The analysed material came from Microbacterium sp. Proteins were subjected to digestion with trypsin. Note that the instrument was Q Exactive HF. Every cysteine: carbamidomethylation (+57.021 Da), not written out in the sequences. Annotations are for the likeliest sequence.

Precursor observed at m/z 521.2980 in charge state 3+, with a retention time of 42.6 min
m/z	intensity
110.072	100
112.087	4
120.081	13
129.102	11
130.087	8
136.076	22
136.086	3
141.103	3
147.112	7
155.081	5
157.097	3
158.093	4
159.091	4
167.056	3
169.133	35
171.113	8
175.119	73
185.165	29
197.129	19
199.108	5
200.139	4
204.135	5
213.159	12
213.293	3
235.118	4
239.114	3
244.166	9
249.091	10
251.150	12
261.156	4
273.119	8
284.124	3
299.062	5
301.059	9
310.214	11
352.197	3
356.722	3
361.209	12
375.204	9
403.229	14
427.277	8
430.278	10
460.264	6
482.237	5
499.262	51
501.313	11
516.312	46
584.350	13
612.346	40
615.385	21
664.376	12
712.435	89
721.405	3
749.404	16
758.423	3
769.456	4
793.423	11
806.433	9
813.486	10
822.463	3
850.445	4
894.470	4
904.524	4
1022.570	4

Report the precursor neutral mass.
1560.872 Da. Working: subtract the proton mass 1.00728 from the m/z, then multiply by 3.

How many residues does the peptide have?
Its length is 13 residues.

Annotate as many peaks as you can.
175.119  y_1
403.229  y_3
516.312  y_4
615.385  y_5
712.435  y_6
356.722  y_6++
813.486  y_7
499.262  b_4
612.346  b_5
749.404  b_6
375.204  b_6++
850.445  b_7
158.093  y_1-NH3
273.119  y_2-NH3
482.237  b_4-NH3
200.139  a_2
584.350  a_5
721.405  a_6
169.133  int PV-CO
171.113  int TP-CO
185.165  int VL-CO
197.129  int PV
199.108  int TP
213.159  int VL
239.114  int HT
251.150  int IH
310.214  int PVL
352.197  int IHT
110.072  immonium H
112.087  immonium R-NH3

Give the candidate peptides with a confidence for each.
NLRDIHTPVLLDR, 0.99

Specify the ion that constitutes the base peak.
You are looking at immonium H at m/z 110.072, which corresponds to the immonium ion of histidine.

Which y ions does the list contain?
y1, y3, y4, y5, y6 and y7.